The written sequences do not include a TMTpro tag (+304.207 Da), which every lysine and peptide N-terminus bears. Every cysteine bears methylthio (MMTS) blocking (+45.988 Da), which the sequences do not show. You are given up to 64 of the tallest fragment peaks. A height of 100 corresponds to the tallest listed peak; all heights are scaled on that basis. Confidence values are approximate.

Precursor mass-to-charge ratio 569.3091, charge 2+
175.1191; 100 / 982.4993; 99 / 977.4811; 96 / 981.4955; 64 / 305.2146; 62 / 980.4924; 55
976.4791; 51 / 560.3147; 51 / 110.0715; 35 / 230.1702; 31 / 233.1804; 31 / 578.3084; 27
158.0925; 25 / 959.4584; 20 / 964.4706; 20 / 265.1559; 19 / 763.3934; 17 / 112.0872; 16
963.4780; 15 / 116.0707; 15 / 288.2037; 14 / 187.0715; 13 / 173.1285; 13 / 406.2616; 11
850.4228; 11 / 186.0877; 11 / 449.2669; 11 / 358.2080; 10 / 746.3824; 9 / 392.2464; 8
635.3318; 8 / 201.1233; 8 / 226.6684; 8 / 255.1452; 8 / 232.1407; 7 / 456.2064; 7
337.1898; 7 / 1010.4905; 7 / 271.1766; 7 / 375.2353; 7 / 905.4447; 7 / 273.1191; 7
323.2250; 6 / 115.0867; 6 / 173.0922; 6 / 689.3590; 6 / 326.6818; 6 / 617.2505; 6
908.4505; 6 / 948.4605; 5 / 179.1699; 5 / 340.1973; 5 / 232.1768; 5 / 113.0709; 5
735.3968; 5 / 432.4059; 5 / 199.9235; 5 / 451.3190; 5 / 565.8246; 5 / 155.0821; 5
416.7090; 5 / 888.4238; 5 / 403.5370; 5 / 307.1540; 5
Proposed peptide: SGEGQSLR
Match confidence: 99%
Mods: only the fixed ones
Molecular formula: C40[13C]7H81N13[15N]2O17
Precursor error: -6.5 ppm
Matched intensity: 34%
Backbone bonds with an ion: 7 of 7
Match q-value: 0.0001
Taxon: Homo sapiens
Specificity: one end was not made by the enzyme
Residues the ladder does not order: none
Peak annotations: 112.0872 R-NH3 immonium; 158.0925 y1-NH3; 175.1191 y1; 271.1766 y2-NH3; 273.1191 internal-GQS; 288.2037 y2; 305.2146 tag ion; 358.2080 y3-NH3; 375.2353 y3; 392.2464 b1; 449.2669 b2; 560.3147 y5; 578.3084 b3; 635.3318 b4; 689.3590 y6; 735.3968 a5; 746.3824 y7; 763.3934 b5; 850.4228 b6

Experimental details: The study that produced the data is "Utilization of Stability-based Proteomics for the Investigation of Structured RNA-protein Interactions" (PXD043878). Organism of origin: Homo sapiens. Recorded for this sample: strain: LNCaP; material: nuclear lysate. The protease here was trypsin. Fragment spectra were generated by HCD and measured on Orbitrap Exploris 480.